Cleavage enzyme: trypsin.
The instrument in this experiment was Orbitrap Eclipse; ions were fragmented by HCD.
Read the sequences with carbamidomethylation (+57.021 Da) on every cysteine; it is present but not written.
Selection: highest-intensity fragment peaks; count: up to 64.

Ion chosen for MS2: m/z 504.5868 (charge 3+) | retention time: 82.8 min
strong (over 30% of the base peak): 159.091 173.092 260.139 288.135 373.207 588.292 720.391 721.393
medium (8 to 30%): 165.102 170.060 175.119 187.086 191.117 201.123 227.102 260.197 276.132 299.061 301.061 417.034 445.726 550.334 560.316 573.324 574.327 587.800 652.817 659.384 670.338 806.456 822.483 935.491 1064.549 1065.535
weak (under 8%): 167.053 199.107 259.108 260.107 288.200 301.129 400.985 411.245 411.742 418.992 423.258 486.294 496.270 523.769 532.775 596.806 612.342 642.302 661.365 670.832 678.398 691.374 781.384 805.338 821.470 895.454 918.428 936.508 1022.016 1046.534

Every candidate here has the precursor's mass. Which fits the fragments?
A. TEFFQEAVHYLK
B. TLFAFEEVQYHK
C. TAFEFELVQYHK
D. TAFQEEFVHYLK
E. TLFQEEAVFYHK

(D)

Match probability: 99%
Fragment assignments: 173.09 [b2+]; 260.20 [y2+]; 423.26 [y3+]; 523.77 [y8-H2O++]; 532.78 [y8++]; 560.32 [y4+]; 587.80 [y9-H2O++]; 588.29 [y9-NH3++]; 596.81 [y9++]; 659.38 [y5+]; 670.34 [y10++]; 806.46 [y6+]; 935.49 [y7+]; 1046.53 [y8-H2O+]; 1064.55 [y8+]
Likely interfering peptide: TWFSIPEK [z=2] - 288.14 [b2+]; 373.21 [y3+]; 486.29 [y4+]; 573.32 [y5+]; 720.39 [y6+]